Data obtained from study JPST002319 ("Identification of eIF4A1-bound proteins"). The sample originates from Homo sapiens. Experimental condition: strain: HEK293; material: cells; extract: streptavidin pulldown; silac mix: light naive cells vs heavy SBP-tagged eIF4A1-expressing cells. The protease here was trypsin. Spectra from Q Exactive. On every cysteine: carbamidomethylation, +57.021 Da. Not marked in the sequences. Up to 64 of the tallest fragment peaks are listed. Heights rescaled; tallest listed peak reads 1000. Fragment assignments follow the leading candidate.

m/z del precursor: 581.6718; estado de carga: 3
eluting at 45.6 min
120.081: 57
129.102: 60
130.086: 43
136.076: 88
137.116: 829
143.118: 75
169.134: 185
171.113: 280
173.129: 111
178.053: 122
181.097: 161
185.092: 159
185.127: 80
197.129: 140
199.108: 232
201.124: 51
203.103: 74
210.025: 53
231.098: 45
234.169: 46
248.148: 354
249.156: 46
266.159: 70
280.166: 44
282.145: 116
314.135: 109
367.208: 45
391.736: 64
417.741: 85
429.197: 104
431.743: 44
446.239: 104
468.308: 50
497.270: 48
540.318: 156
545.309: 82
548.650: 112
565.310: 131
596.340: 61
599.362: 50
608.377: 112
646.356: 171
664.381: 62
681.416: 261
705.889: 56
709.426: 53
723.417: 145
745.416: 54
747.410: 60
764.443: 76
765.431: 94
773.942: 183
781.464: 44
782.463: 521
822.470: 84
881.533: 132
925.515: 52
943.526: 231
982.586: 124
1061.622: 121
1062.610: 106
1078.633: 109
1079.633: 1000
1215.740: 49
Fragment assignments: 468.31 = y3 +FR[+10.0083]K[+8.0142], 681.42 = y5 +VN, 782.46 = y6 +T, 391.74 = y6^2, 881.53 = y7 +V, 982.59 = y8 +T, 1079.63 = y9 +P, 540.32 = y9^2, 1215.74 = y10 +K[+8.0142], 608.38 = y10^2, 723.42 = y12^2 +TE, 773.94 = y13^2 +T, 822.47 = y14^2 +P, 548.65 = y14^3, 197.13 = b2 +VP, 664.38 = b6, 431.74 = b8^2 +PT, 1062.61 = b10 +VT, 137.12 = y1-H2O, 764.44 = y6-H2O, 765.43 = y6-NH3, 1061.62 = y9-H2O, 599.36 = y10-H2O^2, 280.17 = b3-H2O, 646.36 = b6-H2O, 943.53 = b9-H2O, 169.13 = a2, 171.11 = int(PT-CO), 173.13 = int(TV-CO), 181.10 = int(PT-H2O), 185.09 = int(TT-H2O), 199.11 = int(PT), 201.12 = int(TV), 203.10 = int(TT), 231.10 = int(TE), 234.17 = int(K[+8.0142]P), 248.15 = int(EK[+8.0142]-H2O), 266.16 = int(EK[+8.0142]), 367.21 = int(TEK[+8.0142]), 429.20 = int(PTTE), 565.31 = int(PTTEK[+8.0142]), 120.08 = immonium F
Call: VPTTEK[+8.0142]PTVTVNFR[+10.0083]K[+8.0142] (near certain)
Mods: a heavy SILAC label on K6, a heavy SILAC label on R14 and a heavy SILAC label on K15
Error: -0.1 ppm
Intensity explained: 82%
Backbone bonds with an ion: 10 of 14
Protein's organism: Homo sapiens
Measured neutral mass: 1741.994 Da